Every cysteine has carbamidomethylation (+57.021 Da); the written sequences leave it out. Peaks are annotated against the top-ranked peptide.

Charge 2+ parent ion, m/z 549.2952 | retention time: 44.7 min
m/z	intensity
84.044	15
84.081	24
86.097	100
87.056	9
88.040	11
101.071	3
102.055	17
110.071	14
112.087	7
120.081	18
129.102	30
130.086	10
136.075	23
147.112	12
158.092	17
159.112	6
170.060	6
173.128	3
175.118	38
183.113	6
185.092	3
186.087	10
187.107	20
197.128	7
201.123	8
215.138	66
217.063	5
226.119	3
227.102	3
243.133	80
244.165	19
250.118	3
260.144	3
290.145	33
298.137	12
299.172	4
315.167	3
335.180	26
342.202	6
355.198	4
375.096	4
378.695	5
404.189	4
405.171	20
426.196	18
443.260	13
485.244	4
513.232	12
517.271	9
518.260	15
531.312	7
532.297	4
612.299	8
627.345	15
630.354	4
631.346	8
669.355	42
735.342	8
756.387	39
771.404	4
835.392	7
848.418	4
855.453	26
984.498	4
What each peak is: 147.112 (y1) | 244.165 (y2) | 443.260 (y4) | 669.355 (y6) | 335.180 (y6^2) | 756.387 (y7) | 378.695 (y7^2) | 855.453 (y8) | 984.498 (y9) | 243.133 (b2) | 342.202 (b3) | 129.102 (y1-18) | 130.086 (y1-17) | 355.198 (y3-17) | 215.138 (a2) | 159.112 (internal VS-28) | 185.092 (internal SP) | 187.107 (internal VS) | 226.119 (internal QP) | 227.102 (internal PE) | 298.137 (internal PEA) | 426.196 (internal PEAQ) | 84.044 (immonium E-18) | 84.081 (immonium K-17) | 86.097 (immonium L/I) | 101.071 (immonium Q) | 102.055 (immonium E)
Best match: LEVSPEAQPK
ID confidence: 99%
Not ruled out: n/a
Calculated mass: 1096.5764 Da; Precursor mass error: -0.5 ppm; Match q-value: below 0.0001; Protein: Rab11 family-interacting protein 1 (Rab11fip1, E9Q8L9); Residues: 538-547; Observed mass: 1096.576 Da

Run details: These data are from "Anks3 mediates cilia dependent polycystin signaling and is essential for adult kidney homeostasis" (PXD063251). Biological source: Mus musculus. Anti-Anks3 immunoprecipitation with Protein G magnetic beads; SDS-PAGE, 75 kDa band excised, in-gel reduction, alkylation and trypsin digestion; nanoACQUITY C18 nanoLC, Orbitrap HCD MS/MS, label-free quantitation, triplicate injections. The digestion used trypsin. Data acquired on Q Exactive Plus.